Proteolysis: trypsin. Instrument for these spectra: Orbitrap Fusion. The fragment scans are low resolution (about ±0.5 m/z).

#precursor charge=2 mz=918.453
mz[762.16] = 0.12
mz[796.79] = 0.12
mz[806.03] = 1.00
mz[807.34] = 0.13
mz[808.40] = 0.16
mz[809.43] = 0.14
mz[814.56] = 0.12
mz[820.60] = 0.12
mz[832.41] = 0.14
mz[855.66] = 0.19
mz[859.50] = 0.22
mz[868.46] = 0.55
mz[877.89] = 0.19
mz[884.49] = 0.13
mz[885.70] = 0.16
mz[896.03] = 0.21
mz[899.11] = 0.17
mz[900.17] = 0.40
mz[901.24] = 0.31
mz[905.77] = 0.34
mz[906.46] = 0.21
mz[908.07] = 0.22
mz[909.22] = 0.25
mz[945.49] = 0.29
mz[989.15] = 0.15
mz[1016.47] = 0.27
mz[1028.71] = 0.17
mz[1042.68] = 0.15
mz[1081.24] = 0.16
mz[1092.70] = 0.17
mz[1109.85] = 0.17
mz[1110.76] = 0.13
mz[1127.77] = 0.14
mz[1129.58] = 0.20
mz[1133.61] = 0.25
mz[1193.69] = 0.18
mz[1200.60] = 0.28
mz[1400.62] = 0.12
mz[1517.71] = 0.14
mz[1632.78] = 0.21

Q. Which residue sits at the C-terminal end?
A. Lysine (K)

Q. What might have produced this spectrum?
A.
  GPAPLSLALAHC[+57.0215]DVDDGK, probability 0.99

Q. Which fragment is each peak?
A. 808.40 = y7; 945.49 = y8; 1016.47 = y9; 1129.58 = y10; 1200.60 = y11; 1400.62 = y13; 806.03 = y15(2+); 820.60 = b9; 1028.71 = b11; 1517.71 = b15; 1632.78 = b16

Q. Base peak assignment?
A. It is y15(2+) at m/z 806.03: the last 15 residues (PLSLALAHCDVDDGK), charge 2+.

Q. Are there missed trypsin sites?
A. No.